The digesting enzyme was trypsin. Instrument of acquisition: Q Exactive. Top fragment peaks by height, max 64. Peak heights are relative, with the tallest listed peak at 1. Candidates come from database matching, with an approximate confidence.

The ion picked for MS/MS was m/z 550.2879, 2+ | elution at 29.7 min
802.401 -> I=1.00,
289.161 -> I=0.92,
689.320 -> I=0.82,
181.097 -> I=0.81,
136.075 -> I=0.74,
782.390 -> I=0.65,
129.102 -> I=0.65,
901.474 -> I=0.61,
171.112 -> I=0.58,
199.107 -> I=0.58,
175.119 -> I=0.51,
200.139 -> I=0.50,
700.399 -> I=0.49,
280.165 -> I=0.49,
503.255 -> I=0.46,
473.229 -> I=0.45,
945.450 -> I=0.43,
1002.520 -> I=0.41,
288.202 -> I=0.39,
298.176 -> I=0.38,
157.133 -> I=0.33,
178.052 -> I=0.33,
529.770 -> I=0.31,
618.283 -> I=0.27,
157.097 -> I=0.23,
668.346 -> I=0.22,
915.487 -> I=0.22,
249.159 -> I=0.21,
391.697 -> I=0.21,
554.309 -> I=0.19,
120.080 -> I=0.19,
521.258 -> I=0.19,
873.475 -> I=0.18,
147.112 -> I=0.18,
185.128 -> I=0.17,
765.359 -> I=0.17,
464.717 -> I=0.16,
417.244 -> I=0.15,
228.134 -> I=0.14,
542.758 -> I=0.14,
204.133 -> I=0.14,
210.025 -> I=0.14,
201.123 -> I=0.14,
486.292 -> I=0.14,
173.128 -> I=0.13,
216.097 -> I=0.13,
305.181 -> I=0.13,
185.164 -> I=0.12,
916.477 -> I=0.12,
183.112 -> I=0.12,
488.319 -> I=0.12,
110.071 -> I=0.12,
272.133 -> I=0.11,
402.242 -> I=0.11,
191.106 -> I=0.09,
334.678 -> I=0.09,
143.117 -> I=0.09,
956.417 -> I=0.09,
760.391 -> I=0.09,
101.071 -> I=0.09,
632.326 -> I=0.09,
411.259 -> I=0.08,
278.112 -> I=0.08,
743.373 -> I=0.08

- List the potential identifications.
  PTVLADVDNR
Posterior probability: 90%

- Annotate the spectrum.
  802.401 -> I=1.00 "y7",
289.161 -> I=0.92 "y2",
689.320 -> I=0.82 "y6",
181.097 -> I=0.81 "b2-18",
136.075 -> I=0.74 "?",
782.390 -> I=0.65 "?",
129.102 -> I=0.65 "?",
901.474 -> I=0.61 "y8",
171.112 -> I=0.58 "a2",
199.107 -> I=0.58 "b2",
175.119 -> I=0.51 "y1",
200.139 -> I=0.50 "?",
700.399 -> I=0.49 "?",
280.165 -> I=0.49 "b3-18",
503.255 -> I=0.46 "y4",
473.229 -> I=0.45 "?",
945.450 -> I=0.43 "?",
1002.520 -> I=0.41 "y9",
288.202 -> I=0.39 "?",
298.176 -> I=0.38 "b3",
157.133 -> I=0.33 "internal LA-28",
178.052 -> I=0.33 "?",
529.770 -> I=0.31 "?",
618.283 -> I=0.27 "y5",
157.097 -> I=0.23 "?",
668.346 -> I=0.22 "?",
915.487 -> I=0.22 "?",
249.159 -> I=0.21 "?",
391.697 -> I=0.21 "?",
554.309 -> I=0.19 "?",
120.080 -> I=0.19 "?",
521.258 -> I=0.19 "?",
873.475 -> I=0.18 "?",
147.112 -> I=0.18 "?",
185.128 -> I=0.17 "internal LA",
765.359 -> I=0.17 "?",
464.717 -> I=0.16 "?",
417.244 -> I=0.15 "?",
228.134 -> I=0.14 "?",
542.758 -> I=0.14 "?",
204.133 -> I=0.14 "?",
210.025 -> I=0.14 "?",
201.123 -> I=0.14 "internal TV",
486.292 -> I=0.14 "?",
173.128 -> I=0.13 "internal TV-28",
216.097 -> I=0.13 "?",
305.181 -> I=0.13 "?",
185.164 -> I=0.12 "?",
916.477 -> I=0.12 "?",
183.112 -> I=0.12 "internal TV-18",
488.319 -> I=0.12 "?",
110.071 -> I=0.12 "?",
272.133 -> I=0.11 "y2-17",
402.242 -> I=0.11 "?",
191.106 -> I=0.09 "?",
334.678 -> I=0.09 "?",
143.117 -> I=0.09 "?",
956.417 -> I=0.09 "?",
760.391 -> I=0.09 "?",
101.071 -> I=0.09 "?",
632.326 -> I=0.09 "?",
411.259 -> I=0.08 "b4",
278.112 -> I=0.08 "?",
743.373 -> I=0.08 "?"